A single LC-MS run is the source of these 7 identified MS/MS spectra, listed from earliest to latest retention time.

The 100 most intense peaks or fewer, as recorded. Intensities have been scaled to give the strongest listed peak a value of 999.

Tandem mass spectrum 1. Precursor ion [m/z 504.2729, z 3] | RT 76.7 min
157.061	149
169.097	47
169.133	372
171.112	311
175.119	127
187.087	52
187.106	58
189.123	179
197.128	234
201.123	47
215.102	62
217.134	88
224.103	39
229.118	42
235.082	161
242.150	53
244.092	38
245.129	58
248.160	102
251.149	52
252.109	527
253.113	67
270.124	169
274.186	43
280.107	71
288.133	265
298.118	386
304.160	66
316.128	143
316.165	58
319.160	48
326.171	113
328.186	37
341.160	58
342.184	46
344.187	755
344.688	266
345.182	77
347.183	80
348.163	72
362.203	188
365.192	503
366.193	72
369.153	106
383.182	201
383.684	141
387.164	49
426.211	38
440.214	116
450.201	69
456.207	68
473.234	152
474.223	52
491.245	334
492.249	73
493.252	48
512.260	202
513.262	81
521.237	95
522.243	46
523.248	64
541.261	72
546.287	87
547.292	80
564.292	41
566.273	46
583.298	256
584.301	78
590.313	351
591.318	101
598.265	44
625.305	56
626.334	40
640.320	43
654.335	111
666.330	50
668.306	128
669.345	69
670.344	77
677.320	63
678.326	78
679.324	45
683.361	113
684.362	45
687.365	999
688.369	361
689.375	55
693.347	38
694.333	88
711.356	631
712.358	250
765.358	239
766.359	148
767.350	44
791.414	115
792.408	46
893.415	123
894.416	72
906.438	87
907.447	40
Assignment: NHLFAAGIPVENTK 0.99
Matched peaks: 169.133 internal-PV-28, 171.112 internal-GI, 197.128 internal-PV, 201.123 internal-VE-28, 229.118 internal-VE, 235.082 b2-17, 242.150 internal-AGI, 244.092 internal-EN, 248.160 y2, 251.149 internal-HL, 252.109 b2, 253.113 b2 13C, 319.160 b6-17^2, 326.171 internal-PVE, 344.187 y6^2, 344.688 y6^2 13C, 347.183 b3-18, 348.163 b3-17, 362.203 y3, 365.192 b3, 366.193 b3 13C, 440.214 internal-PVEN, 473.234 y4-18, 474.223 y4-17, 491.245 y4, 492.249 y4 13C, 493.252 y4 13C2, 512.260 b4, 513.262 b4 13C, 541.261 internal-PVENT, 566.273 b5-17, 583.298 b5, 584.301 b5 13C, 590.313 y5, 591.318 y5 13C, 654.335 b6, 670.344 y6-17, 683.361 a7, 684.362 a7 13C, 687.365 y6, 688.369 y6 13C, 689.375 y6 13C2, 693.347 b7-18, 694.333 b7-17, 711.356 b7, 712.358 b7 13C

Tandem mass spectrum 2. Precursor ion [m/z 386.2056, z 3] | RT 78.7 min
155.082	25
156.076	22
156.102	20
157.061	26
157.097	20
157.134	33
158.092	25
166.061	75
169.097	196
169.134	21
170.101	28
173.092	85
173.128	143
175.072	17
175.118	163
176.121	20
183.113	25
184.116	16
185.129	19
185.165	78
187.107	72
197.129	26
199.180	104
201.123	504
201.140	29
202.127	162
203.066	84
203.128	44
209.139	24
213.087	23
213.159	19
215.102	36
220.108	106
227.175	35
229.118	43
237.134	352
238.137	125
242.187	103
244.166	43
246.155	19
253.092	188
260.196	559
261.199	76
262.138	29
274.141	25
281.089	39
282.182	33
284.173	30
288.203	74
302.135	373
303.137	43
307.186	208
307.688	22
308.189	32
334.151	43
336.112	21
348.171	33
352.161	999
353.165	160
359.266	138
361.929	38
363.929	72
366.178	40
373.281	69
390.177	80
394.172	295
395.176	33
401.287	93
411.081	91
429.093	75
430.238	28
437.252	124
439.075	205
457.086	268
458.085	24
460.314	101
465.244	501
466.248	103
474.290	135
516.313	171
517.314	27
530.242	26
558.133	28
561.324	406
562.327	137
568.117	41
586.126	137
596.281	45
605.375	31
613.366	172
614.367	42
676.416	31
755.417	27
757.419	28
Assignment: VHDLMSDVIK 0.99
Matched peaks: 209.139 a2, 237.134 b2, 238.137 b2 13C, 242.187 y2-18, 260.196 y2, 261.199 y2 13C, 302.135 internal-SDV, 303.137 internal-SDV 13C, 334.151 b3-18, 352.161 b3, 353.165 b3 13C, 359.266 y3, 366.178 internal-HDL, 437.252 a4, 465.244 b4, 466.248 b4 13C, 474.290 y4, 561.324 y5, 562.327 y5 13C, 596.281 b5

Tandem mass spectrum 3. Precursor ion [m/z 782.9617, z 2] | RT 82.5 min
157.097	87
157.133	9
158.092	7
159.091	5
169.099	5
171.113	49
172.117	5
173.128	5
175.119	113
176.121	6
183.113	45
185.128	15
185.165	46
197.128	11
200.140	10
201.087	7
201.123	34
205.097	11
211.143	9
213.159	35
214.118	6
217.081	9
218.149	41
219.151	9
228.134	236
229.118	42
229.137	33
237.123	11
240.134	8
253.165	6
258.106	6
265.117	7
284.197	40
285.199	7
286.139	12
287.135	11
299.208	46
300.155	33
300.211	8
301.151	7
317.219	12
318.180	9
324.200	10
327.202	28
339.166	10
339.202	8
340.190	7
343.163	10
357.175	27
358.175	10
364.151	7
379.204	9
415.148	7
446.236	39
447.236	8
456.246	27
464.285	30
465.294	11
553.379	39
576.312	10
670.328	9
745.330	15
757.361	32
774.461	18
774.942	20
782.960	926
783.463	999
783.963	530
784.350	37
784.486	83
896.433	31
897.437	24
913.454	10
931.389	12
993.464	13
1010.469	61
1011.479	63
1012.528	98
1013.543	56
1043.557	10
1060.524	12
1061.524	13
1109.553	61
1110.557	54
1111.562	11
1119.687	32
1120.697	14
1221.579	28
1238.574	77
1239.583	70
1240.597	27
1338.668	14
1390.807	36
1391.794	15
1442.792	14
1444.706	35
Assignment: LVALRPVIQEAAER 0.90
Matched peaks: 158.092 y1-17, 175.119 y1, 176.121 y1 13C, 185.165 a2, 213.159 b2, 284.197 b3, 285.199 b3 13C, 287.135 y2-17, 446.236 y4, 447.236 y4 13C, 553.379 b5, 576.312 y10-17^2, 782.960 precursor^2, 783.463 precursor^2 13C, 783.963 precursor^2 13C2, 1119.687 b10, 1120.697 b10 13C, 1390.807 b13

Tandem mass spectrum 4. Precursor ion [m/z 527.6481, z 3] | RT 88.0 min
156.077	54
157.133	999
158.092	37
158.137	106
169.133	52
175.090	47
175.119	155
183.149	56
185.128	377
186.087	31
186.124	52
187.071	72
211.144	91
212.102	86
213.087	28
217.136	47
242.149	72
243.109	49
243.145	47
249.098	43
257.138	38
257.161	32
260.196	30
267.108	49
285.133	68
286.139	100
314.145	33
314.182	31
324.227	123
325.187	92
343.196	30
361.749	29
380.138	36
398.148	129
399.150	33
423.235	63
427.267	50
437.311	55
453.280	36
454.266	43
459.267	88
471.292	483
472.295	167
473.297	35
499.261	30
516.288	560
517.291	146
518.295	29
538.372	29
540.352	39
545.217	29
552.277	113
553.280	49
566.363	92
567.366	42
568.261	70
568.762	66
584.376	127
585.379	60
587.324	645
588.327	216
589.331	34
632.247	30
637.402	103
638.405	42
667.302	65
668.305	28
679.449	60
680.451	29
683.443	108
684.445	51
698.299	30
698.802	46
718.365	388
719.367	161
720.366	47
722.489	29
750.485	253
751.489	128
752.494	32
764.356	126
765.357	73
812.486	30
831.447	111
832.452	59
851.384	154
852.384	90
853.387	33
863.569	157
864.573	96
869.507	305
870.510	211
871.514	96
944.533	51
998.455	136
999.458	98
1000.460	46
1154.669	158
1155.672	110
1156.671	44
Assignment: LAGGKPLLLMAGGQVR 0.99
Matched peaks: 157.133 a2, 158.092 y1-17, 158.137 a2 13C, 175.119 y1, 183.149 internal-PL-28, 185.128 b2, 186.087 internal-GQ, 186.124 internal-GK, 211.144 internal-PL, 242.149 b3, 243.109 internal-GGQ, 243.145 internal-GGK, 257.161 y2-17, 314.145 internal-AGGQ, 314.182 internal-AGGK, 324.227 internal-PLL, 427.267 b5, 437.311 internal-PLLL, 459.267 y4, 499.261 y5-17, 516.288 y5, 517.291 y5 13C, 518.295 y5 13C2, 587.324 y6, 588.327 y6 13C, 589.331 y6 13C2, 637.402 b7, 638.405 b7 13C, 718.365 y7, 719.367 y7 13C, 720.366 y7 13C2, 722.489 a8, 750.485 b8, 751.489 b8 13C, 752.494 b8 13C2, 831.447 y8, 832.452 y8 13C, 863.569 b9, 864.573 b9 13C, 944.533 y9, 1154.669 y11, 1155.672 y11 13C, 1156.671 y11 13C2
Another precursor seems to contribute: ALGEVLPNLK (2+), giving 260.196 y2, 471.292 y4, 584.376 y5, 683.443 y6, 812.486 y7, 869.507 y8

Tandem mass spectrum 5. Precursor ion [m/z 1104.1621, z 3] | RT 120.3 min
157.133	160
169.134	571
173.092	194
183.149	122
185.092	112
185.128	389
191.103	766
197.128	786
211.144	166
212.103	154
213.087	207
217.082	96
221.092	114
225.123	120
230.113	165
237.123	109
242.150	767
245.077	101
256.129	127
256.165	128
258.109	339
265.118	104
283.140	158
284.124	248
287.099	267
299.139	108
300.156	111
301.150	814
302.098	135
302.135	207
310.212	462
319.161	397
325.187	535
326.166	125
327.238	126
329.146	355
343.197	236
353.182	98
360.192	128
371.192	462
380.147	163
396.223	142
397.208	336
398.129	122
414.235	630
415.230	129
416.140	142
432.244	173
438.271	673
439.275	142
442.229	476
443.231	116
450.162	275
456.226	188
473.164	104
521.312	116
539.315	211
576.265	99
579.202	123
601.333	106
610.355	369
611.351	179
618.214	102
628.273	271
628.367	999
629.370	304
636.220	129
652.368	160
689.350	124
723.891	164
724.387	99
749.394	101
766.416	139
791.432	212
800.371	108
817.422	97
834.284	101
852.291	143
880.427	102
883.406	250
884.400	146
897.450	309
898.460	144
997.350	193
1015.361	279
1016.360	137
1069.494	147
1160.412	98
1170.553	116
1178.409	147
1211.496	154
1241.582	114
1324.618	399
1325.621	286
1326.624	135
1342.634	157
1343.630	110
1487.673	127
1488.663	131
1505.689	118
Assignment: LAADAPLNMGDTATYYGGGDEGYTDYPVLQTA 0.99
Matched peaks: 157.133 a2, 169.134 internal-PV-28, 173.092 y2-18, 183.149 internal-PL-28, 185.128 b2, 191.103 y2, 197.128 internal-PV, 211.144 internal-PL, 212.103 internal-QT-18, 217.082 internal-DT, 221.092 internal-YG, 230.113 internal-QT, 237.123 internal-TY-28, 242.150 internal-LQ, 245.077 internal-DE, 256.165 b3, 258.109 internal-AAD, 265.118 internal-TY, 284.124 internal-DAP, 287.099 internal-GGGD, 301.150 y3-18, 302.098 internal-GDE, 302.135 y3-17, 310.212 internal-PVL, 319.161 y3, 325.187 internal-PLN, 329.146 internal-AADA, 343.197 a4, 353.182 b4-18, 360.192 internal-YPV, 371.192 b4, 380.147 internal-YTD, 396.223 internal-APLN, 397.208 internal-DAPL, 414.235 y4-18, 432.244 y4, 438.271 internal-PVLQ, 439.275 internal-PVLQ 13C, 442.229 b5, 443.231 b5 13C, 456.226 internal-PLNM, 539.315 internal-PVLQT, 610.355 y6-18, 628.273 internal-PLNMGD, 628.367 y6, 629.370 y6 13C, 652.368 b7, 766.416 b8, 791.432 y7, 880.427 b9-17, 897.450 b9, 898.460 b9 13C, 1069.494 b11, 1170.553 b12, 1241.582 b13, 1324.618 b14-18, 1325.621 b14-18 13C, 1326.624 b14-18 13C2, 1342.634 b14, 1343.630 b14 13C, 1487.673 b15-18, 1488.663 b15-17, 1505.689 b15

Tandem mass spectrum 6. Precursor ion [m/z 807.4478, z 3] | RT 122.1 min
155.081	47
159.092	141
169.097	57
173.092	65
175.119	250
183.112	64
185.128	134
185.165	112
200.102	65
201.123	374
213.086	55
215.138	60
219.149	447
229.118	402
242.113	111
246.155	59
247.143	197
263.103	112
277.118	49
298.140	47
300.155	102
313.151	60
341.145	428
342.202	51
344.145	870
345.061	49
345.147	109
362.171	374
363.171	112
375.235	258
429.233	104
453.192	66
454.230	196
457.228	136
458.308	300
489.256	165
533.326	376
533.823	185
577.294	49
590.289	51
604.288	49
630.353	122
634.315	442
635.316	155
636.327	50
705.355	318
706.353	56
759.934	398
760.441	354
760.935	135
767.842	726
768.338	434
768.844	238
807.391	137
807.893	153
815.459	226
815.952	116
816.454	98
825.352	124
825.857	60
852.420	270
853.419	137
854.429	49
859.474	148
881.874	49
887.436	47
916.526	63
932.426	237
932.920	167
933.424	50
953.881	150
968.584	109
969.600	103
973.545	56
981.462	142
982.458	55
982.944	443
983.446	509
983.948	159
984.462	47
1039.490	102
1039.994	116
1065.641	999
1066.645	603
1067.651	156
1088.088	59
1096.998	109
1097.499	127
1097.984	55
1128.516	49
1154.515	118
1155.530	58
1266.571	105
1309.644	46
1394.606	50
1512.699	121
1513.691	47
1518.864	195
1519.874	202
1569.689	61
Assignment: VFDLDLAQPDQLPPLKGDGLLR 0.90
Matched peaks: 175.119 y1, 219.149 a2, 247.143 b2, 300.155 internal-DLA, 341.145 internal-QPD, 342.202 internal-LDL, 344.145 internal-DLD, 345.147 internal-DLD 13C, 362.171 b3, 363.171 b3 13C, 454.230 internal-PDQL, 457.228 internal-DLDL, 458.308 y4, 533.326 y10^2, 533.823 y10^2 13C, 590.289 b5, 630.353 y6, 759.934 y14^2, 760.441 y14^2 13C, 815.459 y15-17^2, 859.474 y16^2, 968.584 y9, 973.545 y18^2, 1065.641 y10, 1066.645 y10 13C, 1067.651 y10 13C2, 1518.864 y14, 1519.874 y14 13C

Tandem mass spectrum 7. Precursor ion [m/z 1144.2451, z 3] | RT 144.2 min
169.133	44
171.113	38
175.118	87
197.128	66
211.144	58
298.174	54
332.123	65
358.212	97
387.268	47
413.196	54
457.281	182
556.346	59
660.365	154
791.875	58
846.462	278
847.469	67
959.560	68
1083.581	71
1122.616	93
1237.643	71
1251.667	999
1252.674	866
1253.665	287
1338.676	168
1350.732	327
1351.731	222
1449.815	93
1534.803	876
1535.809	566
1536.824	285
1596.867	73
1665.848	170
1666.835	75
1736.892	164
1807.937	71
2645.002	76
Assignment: ATSTFGNENGLVYGLGLAMPVTDYLSVSGEVLR 0.90
Matched peaks: 169.133 internal-PV-28, 171.113 internal-GL, 175.118 y1, 197.128 internal-PV, 298.174 internal-PVT, 387.268 y3, 660.365 y6, 846.462 y8, 847.469 y8 13C, 959.560 y9, 1122.616 y10, 1237.643 y11, 1338.676 y12, 1534.803 y14, 1535.809 y14 13C, 1536.824 y14 13C2, 1665.848 y15, 1736.892 y16

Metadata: The study's record names Alteromonas macleodii and Ruegeria pomeroyi DSS-3. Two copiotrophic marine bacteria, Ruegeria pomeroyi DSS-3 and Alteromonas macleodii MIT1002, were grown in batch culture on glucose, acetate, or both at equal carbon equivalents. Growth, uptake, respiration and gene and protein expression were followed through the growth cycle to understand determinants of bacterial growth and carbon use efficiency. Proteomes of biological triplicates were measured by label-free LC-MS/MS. Sample conditions: strain: DSS-3; material: cells; medium: acetate. Proteolytic enzyme: trypsin. Tandem mass spectra were obtained on Orbitrap Fusion.